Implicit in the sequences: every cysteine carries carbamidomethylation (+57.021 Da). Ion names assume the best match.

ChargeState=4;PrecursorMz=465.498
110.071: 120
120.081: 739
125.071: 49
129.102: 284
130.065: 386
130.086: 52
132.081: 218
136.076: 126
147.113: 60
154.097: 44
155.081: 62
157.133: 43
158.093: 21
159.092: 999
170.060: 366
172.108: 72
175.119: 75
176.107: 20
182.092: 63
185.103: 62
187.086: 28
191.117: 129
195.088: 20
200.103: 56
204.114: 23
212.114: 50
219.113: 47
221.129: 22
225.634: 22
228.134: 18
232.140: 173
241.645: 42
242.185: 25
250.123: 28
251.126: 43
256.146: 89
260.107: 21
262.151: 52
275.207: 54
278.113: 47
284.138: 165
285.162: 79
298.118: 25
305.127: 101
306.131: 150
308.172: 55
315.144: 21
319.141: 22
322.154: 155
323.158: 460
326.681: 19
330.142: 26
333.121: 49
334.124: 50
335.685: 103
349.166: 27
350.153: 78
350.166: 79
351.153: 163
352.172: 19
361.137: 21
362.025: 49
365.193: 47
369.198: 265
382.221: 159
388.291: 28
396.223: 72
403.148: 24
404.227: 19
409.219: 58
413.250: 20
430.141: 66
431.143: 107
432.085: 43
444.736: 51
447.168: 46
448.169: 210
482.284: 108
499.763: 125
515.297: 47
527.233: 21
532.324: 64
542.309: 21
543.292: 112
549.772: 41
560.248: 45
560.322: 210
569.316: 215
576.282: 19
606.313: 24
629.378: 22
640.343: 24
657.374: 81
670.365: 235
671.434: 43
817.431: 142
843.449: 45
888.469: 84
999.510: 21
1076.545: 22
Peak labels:
175.119 y1 +R
232.140 y2 +G
369.198 y3 +H
185.103 y3(2+)
482.284 y4 +I
241.645 y4(2+)
569.316 y5 +S
285.162 y5(2+)
670.365 y6 +T
335.685 y6(2+)
817.431 y7 +F
409.219 y7(2+)
888.469 y8 +A
444.736 y8(2+)
242.185 b2 +KL
413.250 b4 +GN
560.322 b5 +F
657.374 b6 +P
843.449 b7 +W
543.292 b14(3+)
158.093 y1-NH3
352.172 y3-NH3
326.681 y6-H2O(2+)
999.510 y9-NH3
499.763 y9-H2O(2+)
396.223 b4-NH3
542.309 b5-H2O
640.343 b6-NH3
532.324 a5
629.378 a6
172.108 int. QA-CO
191.117 int. AF-CO
195.088 int. HG
200.103 int. QA
219.113 int. AF
256.146 int. PW-CO
284.138 int. PW
308.172 int. IHG
315.144 int. WQ
319.141 int. GNF
110.071 imm. H
120.081 imm. F
159.092 imm. W
Sequence: KLGNFPWQAFTSIHGR
Confidence: near certain
Modified residues: none
Chemical formula: C87H127N25O21
Matched intensity: 53%
Backbone bonds with an ion: 13 of 15
Species: Homo sapiens
Residues whose order the peaks leave open: K1-L2, G3-N4

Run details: The sample was obtained from Homo sapiens. Conditions of this sample: material: urine; clinical group: healthy; extract: protein fraction (ultrafiltration retentate, digested); fraction: fraction 7-9; method: LC-MS/MS, Q Exactive. Precursors were fragmented using HCD.